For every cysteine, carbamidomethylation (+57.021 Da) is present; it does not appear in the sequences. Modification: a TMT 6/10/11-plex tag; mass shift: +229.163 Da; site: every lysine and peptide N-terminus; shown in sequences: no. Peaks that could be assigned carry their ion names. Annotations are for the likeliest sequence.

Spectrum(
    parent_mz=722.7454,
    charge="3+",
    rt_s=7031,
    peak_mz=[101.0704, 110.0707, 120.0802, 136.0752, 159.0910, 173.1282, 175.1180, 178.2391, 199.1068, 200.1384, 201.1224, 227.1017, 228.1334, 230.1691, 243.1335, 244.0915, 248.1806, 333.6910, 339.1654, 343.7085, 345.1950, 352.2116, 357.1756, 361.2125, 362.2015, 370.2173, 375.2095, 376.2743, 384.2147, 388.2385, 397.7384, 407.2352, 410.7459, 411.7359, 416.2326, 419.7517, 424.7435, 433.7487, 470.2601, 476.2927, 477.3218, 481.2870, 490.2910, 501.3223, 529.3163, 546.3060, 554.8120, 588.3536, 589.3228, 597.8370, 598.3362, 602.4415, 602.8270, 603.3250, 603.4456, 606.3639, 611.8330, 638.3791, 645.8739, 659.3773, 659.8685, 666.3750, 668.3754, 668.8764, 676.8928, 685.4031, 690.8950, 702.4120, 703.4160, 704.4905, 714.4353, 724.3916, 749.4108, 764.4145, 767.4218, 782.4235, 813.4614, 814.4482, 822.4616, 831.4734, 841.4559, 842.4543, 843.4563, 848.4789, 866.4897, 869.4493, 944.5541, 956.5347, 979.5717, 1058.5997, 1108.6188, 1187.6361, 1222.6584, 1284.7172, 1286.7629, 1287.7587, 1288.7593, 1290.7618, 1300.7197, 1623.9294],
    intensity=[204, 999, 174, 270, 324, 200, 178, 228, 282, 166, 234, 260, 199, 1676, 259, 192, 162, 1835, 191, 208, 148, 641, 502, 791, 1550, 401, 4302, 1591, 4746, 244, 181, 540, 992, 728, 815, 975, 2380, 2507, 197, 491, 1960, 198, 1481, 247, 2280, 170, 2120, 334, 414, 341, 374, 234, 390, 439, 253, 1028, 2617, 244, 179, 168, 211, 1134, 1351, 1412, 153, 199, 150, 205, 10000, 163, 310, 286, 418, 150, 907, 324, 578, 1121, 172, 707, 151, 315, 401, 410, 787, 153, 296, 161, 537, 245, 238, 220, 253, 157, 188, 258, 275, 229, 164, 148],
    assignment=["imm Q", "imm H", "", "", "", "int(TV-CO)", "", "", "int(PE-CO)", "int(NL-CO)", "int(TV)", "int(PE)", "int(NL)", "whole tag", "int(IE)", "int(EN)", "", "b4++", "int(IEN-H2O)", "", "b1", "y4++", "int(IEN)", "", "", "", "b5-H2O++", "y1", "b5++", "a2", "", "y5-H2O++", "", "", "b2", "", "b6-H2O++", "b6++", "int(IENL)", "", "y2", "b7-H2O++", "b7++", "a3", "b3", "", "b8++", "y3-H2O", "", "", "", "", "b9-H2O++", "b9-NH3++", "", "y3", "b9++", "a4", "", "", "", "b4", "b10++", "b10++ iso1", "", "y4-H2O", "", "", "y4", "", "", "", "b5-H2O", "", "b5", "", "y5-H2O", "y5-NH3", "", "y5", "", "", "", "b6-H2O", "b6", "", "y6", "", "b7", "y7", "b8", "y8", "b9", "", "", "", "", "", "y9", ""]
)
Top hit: DAIHTVIENLQPETK
Probability: 99%
Mods: only the fixed ones | Molecular formula: C90[13C]8H162N22[15N]2O30 | Error: +2.1 ppm | Explained intensity: 81% | Bonds covered: 14 of 14 | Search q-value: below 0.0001 | Precursor neutral mass: 2165.214 Da | Residues whose order the peaks leave open: none

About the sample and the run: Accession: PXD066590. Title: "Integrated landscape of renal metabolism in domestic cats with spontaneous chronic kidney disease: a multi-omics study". Organism(s): Felis catus. Sample details: material: kidney cortex. Proteolysis was carried out with trypsin. Instrument | Orbitrap Fusion Lumos.